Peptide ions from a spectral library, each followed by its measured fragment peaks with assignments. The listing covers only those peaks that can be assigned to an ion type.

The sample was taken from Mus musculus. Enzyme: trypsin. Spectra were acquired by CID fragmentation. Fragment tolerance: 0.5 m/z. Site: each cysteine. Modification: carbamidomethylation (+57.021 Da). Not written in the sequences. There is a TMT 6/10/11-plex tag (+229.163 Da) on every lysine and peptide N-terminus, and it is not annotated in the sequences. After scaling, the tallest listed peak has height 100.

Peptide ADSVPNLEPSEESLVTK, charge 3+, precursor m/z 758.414
376.2	36 <y1>
377.1	5 <y1 iso1>
477.2	46 <y2>
478.1	12 <y2 iso1>
528.4	6 <b8^2>
576.2	34 <y3>
577.2	11 <y3 iso1>
602.1	18 <b4>
603.2	6 <b4 iso1>
610.0	25 <y9^2>
689.3	3 <y4>
749.5	12 <b12^2>
776.3	3 <y5>
840.6	64 <b14-H2O^2>
849.5	15 <b14^2>
899.2	100 <b15^2>
949.7	81 <b16^2>
1055.3	21 <b8>
Conf.: 0.99